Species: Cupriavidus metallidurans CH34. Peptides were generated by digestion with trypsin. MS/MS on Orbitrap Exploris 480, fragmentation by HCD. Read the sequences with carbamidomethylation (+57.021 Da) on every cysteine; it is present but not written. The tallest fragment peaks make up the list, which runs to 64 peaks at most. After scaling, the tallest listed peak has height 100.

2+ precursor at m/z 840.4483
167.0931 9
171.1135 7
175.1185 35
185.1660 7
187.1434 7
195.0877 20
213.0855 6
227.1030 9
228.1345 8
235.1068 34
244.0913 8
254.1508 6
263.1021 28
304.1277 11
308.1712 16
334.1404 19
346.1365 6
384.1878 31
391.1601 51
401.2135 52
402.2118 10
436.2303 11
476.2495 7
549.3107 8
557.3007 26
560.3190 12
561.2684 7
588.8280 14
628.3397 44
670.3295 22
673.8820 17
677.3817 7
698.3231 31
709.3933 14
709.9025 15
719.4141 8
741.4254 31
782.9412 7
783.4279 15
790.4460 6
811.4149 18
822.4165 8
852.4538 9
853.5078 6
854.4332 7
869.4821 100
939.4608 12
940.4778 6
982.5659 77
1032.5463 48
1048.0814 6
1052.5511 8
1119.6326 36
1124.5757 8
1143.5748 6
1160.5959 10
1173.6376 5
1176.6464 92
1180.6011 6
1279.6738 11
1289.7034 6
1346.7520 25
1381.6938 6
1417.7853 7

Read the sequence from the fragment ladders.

For the precursor at m/z 840.4483 in charge state 2+, the neutral mass is 1678.882 Da.

Beginning at water plus a proton (19.018), read the y ions from the C-terminus:
y1 175.1185: +156.1007 = R
y3 401.2135: +226.0950 = maybe E + P; order not shown
y(n) 557.3007: +156.0872 = maybe R, or G + V; order not shown
y(n) 628.3397: +71.0390 = A
y(n) 741.4254: +113.0857 = L/I
y(n) 869.4821: +128.0567 = Q
y(n) 982.5659: +113.0838 = L/I
y(n) 1119.6326: +137.0667 = H
y(n) 1176.6464: +57.0138 = G
y(n) 1346.7520: +170.1056 = maybe A + V, or G + L/I; order not shown
y(n) 1417.7853: +71.0333 = A
How far from the last y ion to MH+? 262.10 = maybe D + F; order not shown

The b ladder begins at 1.007 (a proton) and is read from the N-terminus:
b2 263.1021: +262.0948 = maybe D + F, or M + M; order not shown
b3 334.1404: +71.0383 = A
b4 391.1601: +57.0197 = G
b6 561.2684: +170.1083 = maybe A + V, or G + L/I; order not shown
b7 698.3231: +137.0547 = H
b8 811.4149: +113.0918 = L/I
b9 939.4608: +128.0459 = Q
b10 1052.5511: +113.0903 = L/I
b(n) 1180.6011: +128.0500 = maybe Q, or A + G; order not shown
b(n) 1279.6738: +99.0727 = V
Mass difference, last b ion to MH+ minus H2O: 382.20 = an unresolved gap

The complement of y 1176.6464 lies 113.09 from b 391.1601: L/I
The complement of y 557.3007 lies 57.01 from b 1180.6011: G

The steps fix <262.0948>AGLGHLQLAGV<226.0950>R, where a mass stands for residues that they leave open. Any L could be I.

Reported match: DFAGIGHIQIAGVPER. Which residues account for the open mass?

262.0948 = DF (calculated 262.095)
226.0950 = PE (calculated 226.095)
Peptide mass: 1678.879 Da (calculated).

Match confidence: near certain, 99%
Labelled peaks: 869.4821 -> y8 | 1176.6464 -> y11 | 982.5659 -> y9 | 401.2135 -> y3 | 391.1601 -> b4 | 628.3397 -> y6 | 1119.6326 -> y10 | 175.1185 -> y1 | 235.1068 -> a2 | 698.3231 -> b7 | 741.4254 -> y7 | 384.1878 -> y3-NH3 | 263.1021 -> b2 | 557.3007 -> y5 | 1346.7520 -> y13 | 670.3295 -> a7 | 195.0877 -> int. GH | 334.1404 -> b3 | 811.4149 -> b8 | 673.8820 -> y13++ | 308.1712 -> int. IGH | 588.8280 -> y11++ | 709.3933 -> y14++ | 560.3190 -> y10++ | 939.4608 -> b9 | 436.2303 -> int. GHIQ | 1279.6738 -> b13 | 167.0931 -> int. GH-CO | 227.1030 -> int. PE | 852.4538 -> y8-NH3 | 1052.5511 -> b10 | 228.1345 -> int. GIG | 782.9412 -> y15++ | 171.1135 -> int. GI | 1417.7853 -> y14 | 561.2684 -> b6 | 254.1508 -> int. GVP | 1180.6011 -> b12